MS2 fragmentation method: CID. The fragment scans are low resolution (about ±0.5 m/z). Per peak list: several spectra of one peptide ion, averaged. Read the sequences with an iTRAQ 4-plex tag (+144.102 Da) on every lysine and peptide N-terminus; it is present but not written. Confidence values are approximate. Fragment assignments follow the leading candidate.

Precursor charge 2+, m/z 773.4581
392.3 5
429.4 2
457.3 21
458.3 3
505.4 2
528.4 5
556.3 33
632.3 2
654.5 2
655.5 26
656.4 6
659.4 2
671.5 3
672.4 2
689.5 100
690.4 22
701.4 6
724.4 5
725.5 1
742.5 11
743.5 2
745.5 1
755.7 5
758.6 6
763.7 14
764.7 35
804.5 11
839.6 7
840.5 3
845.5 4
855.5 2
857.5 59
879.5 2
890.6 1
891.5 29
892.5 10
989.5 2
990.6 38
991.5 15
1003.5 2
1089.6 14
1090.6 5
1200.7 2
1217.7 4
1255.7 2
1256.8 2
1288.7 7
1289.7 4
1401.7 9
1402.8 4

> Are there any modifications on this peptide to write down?
No, none.

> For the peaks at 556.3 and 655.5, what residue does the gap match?
For a gap of 99.2, the match is valine (V), with residue mass 99.1.

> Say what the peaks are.
392.3	y2 +TK
505.4	y3 +L
689.5	y5 +PS
804.5	y6 +D
891.5	y7 +S
990.6	y8 +V
1089.6	y9 +V
1217.7	y10 +Q
1288.7	y11 +A
457.3	b3 +LAQ
556.3	b4 +V
655.5	b5 +V
742.5	b6 +S
857.5	b7 +D
1255.7	b11
671.5	y5-H2O
1200.7	y10-NH3
724.4	b6-H2O
839.6	b7-H2O
528.4	a4
764.7	prec-H2O++
458.3	b3 isotope
656.4	b5 isotope
690.4	y5 isotope
743.5	b6 isotope
892.5	y7 isotope
991.5	y8 isotope
1090.6	y9 isotope
1256.8	b11 isotope
1289.7	y11 isotope

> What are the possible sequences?
LAQVVSDPSLTK (secure)